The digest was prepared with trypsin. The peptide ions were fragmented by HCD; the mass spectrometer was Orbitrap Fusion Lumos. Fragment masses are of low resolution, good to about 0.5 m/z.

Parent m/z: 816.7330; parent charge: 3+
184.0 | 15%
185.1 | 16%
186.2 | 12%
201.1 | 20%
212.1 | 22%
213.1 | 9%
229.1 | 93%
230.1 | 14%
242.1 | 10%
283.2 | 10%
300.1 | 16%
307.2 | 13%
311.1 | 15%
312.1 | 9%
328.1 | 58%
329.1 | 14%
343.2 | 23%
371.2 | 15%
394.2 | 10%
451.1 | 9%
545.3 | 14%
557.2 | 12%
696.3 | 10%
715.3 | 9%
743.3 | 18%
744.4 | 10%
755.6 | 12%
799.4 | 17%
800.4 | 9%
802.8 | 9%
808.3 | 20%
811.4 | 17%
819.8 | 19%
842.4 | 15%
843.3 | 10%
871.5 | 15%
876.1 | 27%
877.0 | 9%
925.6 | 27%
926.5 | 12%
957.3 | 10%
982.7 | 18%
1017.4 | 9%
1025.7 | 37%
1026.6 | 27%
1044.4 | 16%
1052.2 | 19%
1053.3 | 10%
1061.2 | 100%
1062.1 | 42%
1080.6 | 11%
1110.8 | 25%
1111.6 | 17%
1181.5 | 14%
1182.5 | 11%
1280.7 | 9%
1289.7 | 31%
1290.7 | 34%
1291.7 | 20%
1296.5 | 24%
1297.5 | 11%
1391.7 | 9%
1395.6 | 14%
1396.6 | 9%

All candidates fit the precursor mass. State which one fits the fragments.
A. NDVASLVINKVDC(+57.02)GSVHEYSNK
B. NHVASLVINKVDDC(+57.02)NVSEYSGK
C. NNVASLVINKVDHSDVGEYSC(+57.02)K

Answer: C
Matched b and y ions stand at 6 for A, 4 for B and 21 for C.

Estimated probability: 99%
Peak assignments: 307.2 = y2, 394.2 = y3, 557.2 = y4, 743.3 = y6, 842.4 = y7, 957.3 = y8, 1044.4 = y9, 1181.5 = y10, 1296.5 = y11, 1395.6 = y12, 876.1 = y15(2+), 1025.7 = y18(2+), 1061.2 = y19(2+), 1110.8 = y20(2+), 229.1 = b2, 328.1 = b3, 212.1 = b2-NH3, 311.1 = b3-NH3, 201.1 = a2, 371.2 = a4, 300.1 = a3 or b6(2+), 925.6 = y16(2+) or b9, 744.4 = y6 isotope, 843.3 = y7 isotope, 1182.5 = y10 isotope, 1297.5 = y11 isotope, 1396.6 = y12 isotope